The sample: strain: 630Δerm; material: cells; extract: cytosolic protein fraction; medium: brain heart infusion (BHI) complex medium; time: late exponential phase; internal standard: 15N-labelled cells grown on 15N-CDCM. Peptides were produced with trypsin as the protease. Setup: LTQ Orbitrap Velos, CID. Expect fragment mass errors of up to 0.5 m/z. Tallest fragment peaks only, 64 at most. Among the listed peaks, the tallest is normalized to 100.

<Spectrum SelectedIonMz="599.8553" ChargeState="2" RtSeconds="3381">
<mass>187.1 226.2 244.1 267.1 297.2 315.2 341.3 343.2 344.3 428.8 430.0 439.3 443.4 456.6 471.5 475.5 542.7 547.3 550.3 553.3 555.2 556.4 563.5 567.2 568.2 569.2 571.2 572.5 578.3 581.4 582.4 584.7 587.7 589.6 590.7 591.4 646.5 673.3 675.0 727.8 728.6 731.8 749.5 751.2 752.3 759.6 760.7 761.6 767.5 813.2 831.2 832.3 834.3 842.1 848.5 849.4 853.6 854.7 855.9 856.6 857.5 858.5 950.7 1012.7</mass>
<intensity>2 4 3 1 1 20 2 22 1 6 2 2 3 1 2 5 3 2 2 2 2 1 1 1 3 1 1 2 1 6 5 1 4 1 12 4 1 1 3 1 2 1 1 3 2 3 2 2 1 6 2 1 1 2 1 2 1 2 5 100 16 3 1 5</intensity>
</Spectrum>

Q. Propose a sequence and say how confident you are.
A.
* VSGVPIVDLATK (99%)

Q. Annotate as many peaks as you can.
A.
226.2  b3-H2O
244.1  b3
315.2  a4
343.2  b4
428.8  y8++
553.3  b6
590.7  precursor-H2O++
759.6  y7
856.6  y8
857.5  y8 isotope
1012.7  y10

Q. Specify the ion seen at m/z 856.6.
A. The signal at m/z 856.6 corresponds to y8, namely the last 8 residues (PIVDLATK), charge 1+.